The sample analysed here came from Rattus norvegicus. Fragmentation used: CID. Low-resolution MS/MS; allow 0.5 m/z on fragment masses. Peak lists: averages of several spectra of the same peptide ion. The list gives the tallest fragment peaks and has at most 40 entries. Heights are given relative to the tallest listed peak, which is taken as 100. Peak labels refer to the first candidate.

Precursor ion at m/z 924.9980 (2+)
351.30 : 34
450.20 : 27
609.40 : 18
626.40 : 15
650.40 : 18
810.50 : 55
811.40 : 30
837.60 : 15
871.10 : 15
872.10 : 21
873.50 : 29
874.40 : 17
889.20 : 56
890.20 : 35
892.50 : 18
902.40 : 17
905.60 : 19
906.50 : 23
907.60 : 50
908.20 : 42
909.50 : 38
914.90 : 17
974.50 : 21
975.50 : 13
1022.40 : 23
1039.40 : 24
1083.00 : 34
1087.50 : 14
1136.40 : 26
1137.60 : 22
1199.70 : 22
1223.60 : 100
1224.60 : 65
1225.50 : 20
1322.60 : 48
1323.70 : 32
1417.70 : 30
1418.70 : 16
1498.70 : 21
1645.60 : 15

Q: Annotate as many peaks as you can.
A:
y3 +FGK 351.30
y4 +V 450.20
y6 +TV 650.40
y7 +C[Carbamidomethyl] 810.50
y9 +VI 1022.40
y10 +N 1136.40
y11 +S 1223.60
y12 +V 1322.60
b6 626.40
b10 1039.40
b11 +C[Carbamidomethyl] 1199.70
b14 +TVV 1498.70
b15 +F 1645.60
y8-NH3 906.50
b6-NH3 609.40
y7 13C 811.40
y10 13C 1137.60
y11 13C 1224.60
y12 13C 1323.70

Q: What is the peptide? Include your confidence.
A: LLDNAVSNVIC[Carbamidomethyl]TVVFGK, 0.99

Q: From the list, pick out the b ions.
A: b6, b10, b11, b14 and b15.

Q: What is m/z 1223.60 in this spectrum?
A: Peak m/z 1223.60 -> y11: the last 11 residues (SNVICTVVFGK), charge 1+.